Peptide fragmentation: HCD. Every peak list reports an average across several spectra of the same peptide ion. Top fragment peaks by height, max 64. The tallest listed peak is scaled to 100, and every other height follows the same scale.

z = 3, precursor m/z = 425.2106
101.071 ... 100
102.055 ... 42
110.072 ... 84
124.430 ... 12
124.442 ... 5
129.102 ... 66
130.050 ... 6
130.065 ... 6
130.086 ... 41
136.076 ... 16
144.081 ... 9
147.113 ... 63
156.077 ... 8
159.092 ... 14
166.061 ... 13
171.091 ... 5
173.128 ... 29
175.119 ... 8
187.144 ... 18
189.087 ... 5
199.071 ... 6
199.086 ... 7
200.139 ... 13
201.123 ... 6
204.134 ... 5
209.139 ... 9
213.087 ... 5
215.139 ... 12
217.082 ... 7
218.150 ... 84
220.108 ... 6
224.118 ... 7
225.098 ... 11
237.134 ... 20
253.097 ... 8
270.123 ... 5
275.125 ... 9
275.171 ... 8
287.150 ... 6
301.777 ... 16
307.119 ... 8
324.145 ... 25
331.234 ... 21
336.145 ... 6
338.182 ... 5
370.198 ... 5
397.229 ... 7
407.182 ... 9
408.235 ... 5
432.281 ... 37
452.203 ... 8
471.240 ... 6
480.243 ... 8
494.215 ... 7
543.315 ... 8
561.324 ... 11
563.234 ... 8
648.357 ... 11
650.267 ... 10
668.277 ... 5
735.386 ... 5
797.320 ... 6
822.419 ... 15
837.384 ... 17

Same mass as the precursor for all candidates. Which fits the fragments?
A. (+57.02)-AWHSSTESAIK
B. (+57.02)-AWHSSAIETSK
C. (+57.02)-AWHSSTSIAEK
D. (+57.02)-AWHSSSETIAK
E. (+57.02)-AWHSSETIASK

D
b and y ions with a match: 8 for A, 7 for B, 7 for C, 11 for D and 7 for E.

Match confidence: highly likely, 90%
Other candidates: AWH(+57.02)SSSETIAK (less likely, 5%)
Fragment matches for the first candidate: 101.071: a1, 102.055: imm. E, 110.072: imm. H, 129.102: y1-H2O, 130.086: y1-NH3, 147.113: y1, 159.092: imm. W, 187.144: int(TI-CO), 189.087: int(SE-CO), 199.071: int(SE-H2O), 200.139: y2-H2O, 201.123: y2-NH3, 215.139: int(TI), 217.082: int(SE), 218.150: y2, 225.098: int(HS), 270.123: b4^2, 287.150: a2, 324.145: int(WH), 331.234: y3, 432.281: y4, 452.203: b3, 471.240: y9-H2O^2, 480.243: y9^2, 543.315: y5-H2O, 561.324: y5, 648.357: y6, 735.386: y7, 822.419: y8